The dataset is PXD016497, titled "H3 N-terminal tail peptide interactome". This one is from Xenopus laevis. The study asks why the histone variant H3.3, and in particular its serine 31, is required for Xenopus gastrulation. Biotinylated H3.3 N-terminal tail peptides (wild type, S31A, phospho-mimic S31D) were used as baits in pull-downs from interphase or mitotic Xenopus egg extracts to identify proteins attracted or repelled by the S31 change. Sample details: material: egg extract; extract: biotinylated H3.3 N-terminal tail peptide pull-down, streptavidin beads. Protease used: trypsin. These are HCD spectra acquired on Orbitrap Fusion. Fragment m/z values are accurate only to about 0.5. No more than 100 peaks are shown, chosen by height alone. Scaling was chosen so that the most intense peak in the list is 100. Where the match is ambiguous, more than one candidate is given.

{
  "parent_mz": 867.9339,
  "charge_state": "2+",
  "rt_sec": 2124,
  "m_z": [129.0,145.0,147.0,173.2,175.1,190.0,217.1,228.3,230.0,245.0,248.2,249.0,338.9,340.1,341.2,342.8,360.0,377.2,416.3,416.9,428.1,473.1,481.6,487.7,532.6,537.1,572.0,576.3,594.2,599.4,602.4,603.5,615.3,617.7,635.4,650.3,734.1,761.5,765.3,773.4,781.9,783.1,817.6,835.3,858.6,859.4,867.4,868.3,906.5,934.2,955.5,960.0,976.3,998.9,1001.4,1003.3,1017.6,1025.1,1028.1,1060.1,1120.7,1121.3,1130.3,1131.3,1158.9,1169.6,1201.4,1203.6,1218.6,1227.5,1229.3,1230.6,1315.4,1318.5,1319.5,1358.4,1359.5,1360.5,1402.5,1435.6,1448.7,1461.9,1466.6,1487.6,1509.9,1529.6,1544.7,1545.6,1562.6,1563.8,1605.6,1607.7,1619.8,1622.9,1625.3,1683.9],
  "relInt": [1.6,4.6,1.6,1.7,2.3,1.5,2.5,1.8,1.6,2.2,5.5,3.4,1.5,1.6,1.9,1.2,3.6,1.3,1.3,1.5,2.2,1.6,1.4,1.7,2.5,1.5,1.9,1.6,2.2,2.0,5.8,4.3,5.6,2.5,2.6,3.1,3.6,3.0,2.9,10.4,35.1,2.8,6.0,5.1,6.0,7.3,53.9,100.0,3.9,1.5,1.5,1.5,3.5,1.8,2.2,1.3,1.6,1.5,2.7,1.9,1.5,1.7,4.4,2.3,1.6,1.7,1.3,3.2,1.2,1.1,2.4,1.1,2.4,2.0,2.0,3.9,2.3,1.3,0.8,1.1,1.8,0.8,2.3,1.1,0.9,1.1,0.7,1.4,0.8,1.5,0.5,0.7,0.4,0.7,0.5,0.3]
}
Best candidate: TAPFDARFPNQNQTK (99%)
Calculated mass: 1733.8485 Da; Backbone bonds with an ion: 7 of 14; Neutral mass: 1733.853 Da
Marked peaks: 781.9: y13^2+; 817.6: y14^2+; 602.4: y10^2+; 248.2: y2; 145.0: a2; 906.5: b8; 976.3: y8; 1203.6: y10; 1448.7: y12-NH3; 173.2: b2; 147.0: y1; 1487.6: b13; 1227.5: b11-H2O; 1544.7: y13-H2O